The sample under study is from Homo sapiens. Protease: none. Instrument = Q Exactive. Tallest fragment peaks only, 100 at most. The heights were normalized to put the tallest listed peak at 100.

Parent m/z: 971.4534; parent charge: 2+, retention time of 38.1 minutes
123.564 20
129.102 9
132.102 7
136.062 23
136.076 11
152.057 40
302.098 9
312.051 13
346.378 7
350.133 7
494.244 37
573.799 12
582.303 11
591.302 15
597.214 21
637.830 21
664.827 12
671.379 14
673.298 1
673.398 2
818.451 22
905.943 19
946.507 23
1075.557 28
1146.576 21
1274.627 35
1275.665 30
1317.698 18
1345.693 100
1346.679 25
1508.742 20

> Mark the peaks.
136.076: imm. Y; 302.098: internal ADD; 350.133: internal YAD; 573.799: b10(2+); 597.214: y5; 637.830: b11(2+); 664.827: b12-NH3(2+); 671.379: b6; 818.451: b7; 946.507: b8; 1075.557: b9; 1146.576: b10; 1274.627: b11; 1345.693: b12; 1508.742: b13

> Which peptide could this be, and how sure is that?
SKRAVEFQEAQAYADDN, very strong

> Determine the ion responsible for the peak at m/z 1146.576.
The annotation at m/z 1146.576 is b10, which stands for the first 10 residues (SKRAVEFQEA), charge 1+.

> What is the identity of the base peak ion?
The signal at m/z 1345.693 is annotated b12: the first 12 residues (SKRAVEFQEAQA), charge 1+.